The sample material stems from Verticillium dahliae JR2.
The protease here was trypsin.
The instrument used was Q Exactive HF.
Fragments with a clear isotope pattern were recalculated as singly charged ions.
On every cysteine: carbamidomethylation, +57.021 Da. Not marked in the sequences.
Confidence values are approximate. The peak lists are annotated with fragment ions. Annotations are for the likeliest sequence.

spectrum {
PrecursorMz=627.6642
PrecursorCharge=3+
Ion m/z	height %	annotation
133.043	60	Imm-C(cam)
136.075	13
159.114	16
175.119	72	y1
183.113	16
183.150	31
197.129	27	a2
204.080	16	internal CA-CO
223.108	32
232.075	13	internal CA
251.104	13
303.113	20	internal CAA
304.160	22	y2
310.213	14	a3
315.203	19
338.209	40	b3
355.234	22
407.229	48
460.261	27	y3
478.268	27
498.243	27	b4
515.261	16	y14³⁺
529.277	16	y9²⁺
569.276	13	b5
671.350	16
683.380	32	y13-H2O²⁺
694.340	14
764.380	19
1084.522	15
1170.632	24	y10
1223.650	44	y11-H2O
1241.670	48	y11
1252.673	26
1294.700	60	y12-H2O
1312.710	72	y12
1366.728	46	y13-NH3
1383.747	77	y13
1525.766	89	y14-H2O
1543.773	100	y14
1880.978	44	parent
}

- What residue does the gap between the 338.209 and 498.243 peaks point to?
  A residue mass of 160.031, that of cysteine (C) with carbamidomethylation, matches the observed gap of 160.034.

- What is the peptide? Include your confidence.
  (pyro)-QLLCAAAIGTRPADRER - 99%